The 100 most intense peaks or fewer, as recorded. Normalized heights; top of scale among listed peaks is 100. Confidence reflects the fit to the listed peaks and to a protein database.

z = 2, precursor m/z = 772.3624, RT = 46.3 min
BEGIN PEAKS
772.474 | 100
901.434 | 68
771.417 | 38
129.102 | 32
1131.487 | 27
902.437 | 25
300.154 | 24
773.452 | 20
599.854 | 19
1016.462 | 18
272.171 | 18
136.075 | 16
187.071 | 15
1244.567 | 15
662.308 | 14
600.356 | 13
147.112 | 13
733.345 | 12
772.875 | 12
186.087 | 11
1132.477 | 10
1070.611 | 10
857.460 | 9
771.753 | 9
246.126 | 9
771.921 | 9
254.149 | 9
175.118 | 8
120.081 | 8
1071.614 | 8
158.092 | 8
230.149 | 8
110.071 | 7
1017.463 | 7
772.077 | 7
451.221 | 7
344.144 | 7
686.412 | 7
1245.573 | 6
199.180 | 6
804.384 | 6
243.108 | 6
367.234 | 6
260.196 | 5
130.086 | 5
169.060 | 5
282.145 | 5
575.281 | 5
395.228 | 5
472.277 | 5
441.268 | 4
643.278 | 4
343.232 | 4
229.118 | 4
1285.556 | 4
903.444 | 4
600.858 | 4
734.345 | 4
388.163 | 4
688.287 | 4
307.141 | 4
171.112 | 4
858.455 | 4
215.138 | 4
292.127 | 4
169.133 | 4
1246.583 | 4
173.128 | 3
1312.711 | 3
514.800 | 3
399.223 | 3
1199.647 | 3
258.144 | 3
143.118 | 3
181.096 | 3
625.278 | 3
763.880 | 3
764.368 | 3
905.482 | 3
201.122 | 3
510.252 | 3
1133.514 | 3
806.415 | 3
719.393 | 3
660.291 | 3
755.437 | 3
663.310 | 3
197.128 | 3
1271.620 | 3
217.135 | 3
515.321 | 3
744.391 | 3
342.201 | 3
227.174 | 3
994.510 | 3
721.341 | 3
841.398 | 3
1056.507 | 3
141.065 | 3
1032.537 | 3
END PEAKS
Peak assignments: 175.118 [y1 +R] | 272.171 [y2 +P] | 575.281 [y5 +SSE] | 662.308 [y6 +S] | 733.345 [y7 +A] | 804.384 [y8 +A] | 901.434 [y9 +P] | 451.221 [y9++] | 1016.462 [y10 +D] | 1131.487 [y11 +D] | 1244.567 [y12 +L] | 187.071 [b2 +EG] | 300.154 [b3 +I] | 158.092 [y1-NH3] | 169.060 [b2-H2O] | 282.145 [b3-H2O] | 395.228 [b4-H2O] | 510.252 [b5-H2O] | 625.278 [b6-H2O] | 143.118 [internal-GI-CO] | 171.112 [internal-GI] | 199.180 [internal-IL-CO] | 201.122 [internal-LD-CO] | 227.174 [internal-IL] | 229.118 [internal-LD] | 342.201 [internal-ILD] | 344.144 [internal-LDD] | 399.223 [internal-GILD] | 663.310 [y6 13C] | 734.345 [y7 13C] | 902.437 [y9 13C] | 903.444 [y9 13C2] | 1017.463 [y10 13C] | 1245.573 [y12 13C] | 1246.583 [y12 13C2]
Possible peptides:
1) EGILDDPAASSSEPR 99%
Theoretical neutral mass: 1542.7162 Da; Mass error: -3.8 ppm; Cleavages seen: 11 of 14; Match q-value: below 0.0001

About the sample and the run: The sample derives from Nasonia vitripennis. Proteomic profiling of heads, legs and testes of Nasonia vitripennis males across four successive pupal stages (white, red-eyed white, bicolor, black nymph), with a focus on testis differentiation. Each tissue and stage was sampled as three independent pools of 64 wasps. For digestion, trypsin was used. The mass spectrometer was Q Exactive HF.